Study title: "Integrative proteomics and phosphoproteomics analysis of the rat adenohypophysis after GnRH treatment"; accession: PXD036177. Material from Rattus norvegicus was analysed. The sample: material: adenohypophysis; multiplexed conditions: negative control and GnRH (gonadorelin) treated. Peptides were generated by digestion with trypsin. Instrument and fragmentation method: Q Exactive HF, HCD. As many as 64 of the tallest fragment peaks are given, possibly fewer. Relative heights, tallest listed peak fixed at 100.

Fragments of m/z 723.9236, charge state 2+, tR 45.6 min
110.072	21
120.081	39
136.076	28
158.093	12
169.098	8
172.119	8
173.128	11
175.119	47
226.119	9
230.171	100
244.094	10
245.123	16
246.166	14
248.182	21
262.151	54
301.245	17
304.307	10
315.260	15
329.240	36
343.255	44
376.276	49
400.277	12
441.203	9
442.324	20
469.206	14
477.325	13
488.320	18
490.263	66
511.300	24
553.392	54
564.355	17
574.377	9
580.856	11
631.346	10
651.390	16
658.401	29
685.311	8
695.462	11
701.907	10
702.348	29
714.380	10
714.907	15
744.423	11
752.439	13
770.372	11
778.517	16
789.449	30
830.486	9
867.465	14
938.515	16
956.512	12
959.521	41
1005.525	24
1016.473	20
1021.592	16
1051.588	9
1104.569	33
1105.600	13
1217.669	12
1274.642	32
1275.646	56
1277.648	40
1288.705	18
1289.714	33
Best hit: (tmt)-LVTDTAEILSR [0.99]
Mods: a TMT 6/10/11-plex tag on the N-terminus
Precursor mass error: +2.3 ppm
Share of listed intensity explained: 32%
Backbone bonds with an ion: 7 of 10
Protein match: Zinc fingers and homeoboxes protein 2 (Zhx2, Q80VX4)
Residues: 218-228
Precursor neutral mass: 1445.833 Da
Fragment annotation:
  175.119 y1 +R
  262.151 y2 +S
  488.320 y4 +IL
  789.449 y7 +TAE
  1005.525 y9 +TD
  343.255 b1 +(tmt)-L
  442.324 b2 +V
  658.401 b4 +TD
  830.486 b6 +TA
  959.521 b7 +E
  158.093 y1-NH3
  245.123 y2-NH3
  315.260 a1
  230.171 tag ion
Further peaks fit a co-eluting peptide: (tmt)-LPLPQNEVIADTSSTK(tmt), 3+, precursor 724.42. Ions: y1 376.276, y2 477.325, b3 553.392, y3 564.355, y4 651.390, y5 752.439, y6 867.465, b7 1021.592, y8 1051.588